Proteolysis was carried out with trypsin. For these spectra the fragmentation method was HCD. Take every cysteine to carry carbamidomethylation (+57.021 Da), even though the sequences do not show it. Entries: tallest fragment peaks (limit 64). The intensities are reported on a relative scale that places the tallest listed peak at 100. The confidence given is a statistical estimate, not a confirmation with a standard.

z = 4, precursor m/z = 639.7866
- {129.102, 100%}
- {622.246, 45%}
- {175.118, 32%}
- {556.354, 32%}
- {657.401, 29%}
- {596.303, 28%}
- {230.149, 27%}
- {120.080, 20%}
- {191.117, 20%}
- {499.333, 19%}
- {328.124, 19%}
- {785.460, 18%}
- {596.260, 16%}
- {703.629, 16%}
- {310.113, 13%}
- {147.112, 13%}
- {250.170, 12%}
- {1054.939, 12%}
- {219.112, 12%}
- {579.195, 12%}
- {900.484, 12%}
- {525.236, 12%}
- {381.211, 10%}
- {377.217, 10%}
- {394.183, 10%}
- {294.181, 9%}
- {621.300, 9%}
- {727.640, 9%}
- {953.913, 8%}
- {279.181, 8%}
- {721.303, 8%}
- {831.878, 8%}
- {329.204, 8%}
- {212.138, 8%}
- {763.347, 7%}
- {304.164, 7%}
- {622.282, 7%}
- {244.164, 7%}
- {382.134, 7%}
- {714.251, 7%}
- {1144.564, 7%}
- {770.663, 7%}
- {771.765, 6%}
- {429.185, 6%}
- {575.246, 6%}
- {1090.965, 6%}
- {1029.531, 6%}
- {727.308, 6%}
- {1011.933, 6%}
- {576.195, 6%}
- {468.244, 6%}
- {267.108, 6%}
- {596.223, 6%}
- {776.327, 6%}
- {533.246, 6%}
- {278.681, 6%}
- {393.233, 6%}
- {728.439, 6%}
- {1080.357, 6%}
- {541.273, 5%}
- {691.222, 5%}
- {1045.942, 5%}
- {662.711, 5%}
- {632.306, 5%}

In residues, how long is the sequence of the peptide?
The peptide has 23 residues.

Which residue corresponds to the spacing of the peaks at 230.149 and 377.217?
The gap is 147.068, which matches phenylalanine (F), residue mass 147.068.

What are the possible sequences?
TKFASDDEHDEHDEN(deam)GATGPVKR (secure)

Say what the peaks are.
175.118: y1, 499.333: y4, 250.170: y4(2+), 556.354: y5, 278.681: y5(2+), 657.401: y6, 329.204: y6(2+), 728.439: y7, 785.460: y8, 393.233: y8(2+), 900.484: y9, 1029.531: y10, 1144.564: y11, 763.347: y14(2+), 831.878: y15(2+), 953.913: y17(2+), 1054.939: y19(2+), 703.629: y19(3+), 727.308: y20(3+), 776.327: y21(3+), 230.149: b2, 377.217: b3, 1045.942: y19-H2O(2+), 212.138: b2-H2O, 632.306: b6-H2O, 191.117: internal FA-CO, 219.112: internal FA, 267.108: internal EH, 382.134: internal DEH, 120.080: imm F, 727.640: y20(3+) isotope

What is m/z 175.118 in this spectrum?
Ion y1 is the peak at m/z 175.118: the last residue (R), charge 1+.

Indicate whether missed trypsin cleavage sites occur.
n = 2; after K2 and K22.

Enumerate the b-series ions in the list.
b2 and b3.

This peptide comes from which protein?
Lupus La protein (SSB, P05455), residues 362 to 384.